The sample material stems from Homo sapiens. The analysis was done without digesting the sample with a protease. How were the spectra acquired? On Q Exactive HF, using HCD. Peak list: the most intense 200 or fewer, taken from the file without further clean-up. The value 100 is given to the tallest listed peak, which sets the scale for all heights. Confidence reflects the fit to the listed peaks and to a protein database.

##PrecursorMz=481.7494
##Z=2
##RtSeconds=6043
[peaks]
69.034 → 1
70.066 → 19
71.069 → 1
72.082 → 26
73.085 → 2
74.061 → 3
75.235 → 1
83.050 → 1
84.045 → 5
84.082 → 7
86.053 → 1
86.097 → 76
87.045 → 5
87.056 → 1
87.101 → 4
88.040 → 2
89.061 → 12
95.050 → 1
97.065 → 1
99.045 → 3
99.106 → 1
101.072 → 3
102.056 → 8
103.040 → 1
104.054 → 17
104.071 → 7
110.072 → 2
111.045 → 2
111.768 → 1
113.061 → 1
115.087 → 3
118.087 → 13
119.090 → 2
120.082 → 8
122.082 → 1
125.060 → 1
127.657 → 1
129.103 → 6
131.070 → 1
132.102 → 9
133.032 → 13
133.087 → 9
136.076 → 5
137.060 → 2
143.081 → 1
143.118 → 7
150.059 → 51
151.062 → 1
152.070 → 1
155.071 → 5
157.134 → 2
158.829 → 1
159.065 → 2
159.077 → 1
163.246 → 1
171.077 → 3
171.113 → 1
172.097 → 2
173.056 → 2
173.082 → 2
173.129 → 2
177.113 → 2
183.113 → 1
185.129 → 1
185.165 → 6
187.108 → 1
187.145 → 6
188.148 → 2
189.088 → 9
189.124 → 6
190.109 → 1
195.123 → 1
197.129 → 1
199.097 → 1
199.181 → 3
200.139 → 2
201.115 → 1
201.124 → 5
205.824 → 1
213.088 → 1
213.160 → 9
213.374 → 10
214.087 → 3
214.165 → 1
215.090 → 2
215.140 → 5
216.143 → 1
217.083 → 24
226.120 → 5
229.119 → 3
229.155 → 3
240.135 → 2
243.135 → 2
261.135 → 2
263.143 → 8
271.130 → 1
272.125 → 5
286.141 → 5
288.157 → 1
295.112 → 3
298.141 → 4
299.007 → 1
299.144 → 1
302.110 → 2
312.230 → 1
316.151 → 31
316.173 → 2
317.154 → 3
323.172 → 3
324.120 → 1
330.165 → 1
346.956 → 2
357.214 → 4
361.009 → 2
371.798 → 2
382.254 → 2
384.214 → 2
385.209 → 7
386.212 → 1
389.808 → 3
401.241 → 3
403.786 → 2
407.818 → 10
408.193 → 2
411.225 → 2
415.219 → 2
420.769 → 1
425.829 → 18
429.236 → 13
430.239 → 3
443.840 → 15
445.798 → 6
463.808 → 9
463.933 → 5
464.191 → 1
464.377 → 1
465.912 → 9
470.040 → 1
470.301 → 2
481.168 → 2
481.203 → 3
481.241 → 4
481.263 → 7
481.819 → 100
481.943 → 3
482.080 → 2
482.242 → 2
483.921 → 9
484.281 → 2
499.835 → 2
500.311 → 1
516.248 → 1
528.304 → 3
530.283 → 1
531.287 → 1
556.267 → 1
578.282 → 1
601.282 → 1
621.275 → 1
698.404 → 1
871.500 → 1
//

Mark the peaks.
y1+ +M (150.059), y2+ +L (263.143), b2+ +SE (217.083), b3+ +V (316.151), b4+ +L (429.236), b5+ +V (528.304), y5-H2O+ (516.248), b3-H2O+ (298.141), b4-H2O+ (411.225), a2+ (189.088), a3+ (288.157), a4+ (401.241), a5+ (500.311), int. VGD (272.125), int. GDL (286.141), int. VLV (312.230), int. LVGD (385.209), imm. V (72.082), imm. E-H2O (84.045), imm. L/I (86.097), imm. D (88.040), imm. E (102.056), imm. M (104.054), imm. V iso1 (73.085), imm. L/I iso1 (87.101), y1+ iso1 (151.062), b3-H2O+ iso1 (299.144), b3+ iso1 (317.154), int. LVGD iso1 (386.212), b4+ iso1 (430.239)

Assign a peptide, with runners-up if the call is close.
SEVLVGDLM
Est. probability: 99%

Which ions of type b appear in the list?
b2, b3, b4 and b5.

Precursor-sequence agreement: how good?
Theoretical m/z = 481.7468, thus error = +5.4 ppm.

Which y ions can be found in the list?
y1 and y2.